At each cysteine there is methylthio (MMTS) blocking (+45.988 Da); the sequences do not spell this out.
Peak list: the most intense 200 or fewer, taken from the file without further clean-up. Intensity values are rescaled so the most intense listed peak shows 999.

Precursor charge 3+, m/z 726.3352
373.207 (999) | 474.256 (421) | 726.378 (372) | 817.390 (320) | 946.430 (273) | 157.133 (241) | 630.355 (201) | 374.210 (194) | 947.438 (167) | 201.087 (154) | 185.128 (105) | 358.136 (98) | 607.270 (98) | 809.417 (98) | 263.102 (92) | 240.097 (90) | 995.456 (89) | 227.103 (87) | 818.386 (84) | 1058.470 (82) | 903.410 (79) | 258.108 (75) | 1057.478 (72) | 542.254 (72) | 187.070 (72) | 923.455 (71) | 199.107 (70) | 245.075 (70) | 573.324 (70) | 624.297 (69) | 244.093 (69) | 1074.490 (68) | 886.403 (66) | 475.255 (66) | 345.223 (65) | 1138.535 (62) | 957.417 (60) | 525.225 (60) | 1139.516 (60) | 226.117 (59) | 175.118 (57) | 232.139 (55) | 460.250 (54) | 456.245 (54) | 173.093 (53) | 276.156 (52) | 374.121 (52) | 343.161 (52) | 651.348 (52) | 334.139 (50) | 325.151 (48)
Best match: IANNEVFDAEQEDEVTPEK - almost certain
Theoretical neutral mass: 2175.9808 Da
Precursor error: +1.4 ppm
Explained intensity: 76%
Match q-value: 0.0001
Protein's organism: Saccharomyces cerevisiae
Precursor neutral mass: 2175.984 Da
Labelled peaks: 157.13 a2, 173.09 int AE-28, 185.13 b2, 187.07 int DA, 199.11 int TP, 201.09 int AE, 227.10 int PE, 240.10 int EQ-18, 244.09 int NE, 245.08 int ED, 258.11 int EQ, 263.10 int FD, 276.16 y2, 325.15 int NEV-18, 334.14 int FDA, 343.16 int NEV, 358.14 int NNE, 373.21 y3, 374.12 int EDE, 374.21 y3 isotope, 456.25 y4-18, 474.26 y4, 475.26 y4 isotope, 525.23 b5-17, 542.25 b5, 573.32 y5, 624.30 b6-17, 817.39 y7, 818.39 y7 isotope, 886.40 b8-17, 903.41 b8, 946.43 y8, 947.44 y8 isotope, 957.42 b9-17, 1057.48 y9-17, 1074.49 y9

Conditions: The sample originates from Saccharomyces cerevisiae. Conditions of this sample: material: whole cell lysate, affinity pulldown eluate; medium: YPD; time: mid-exponential phase. Peptides were produced with trypsin as the protease. Measured on Q Exactive.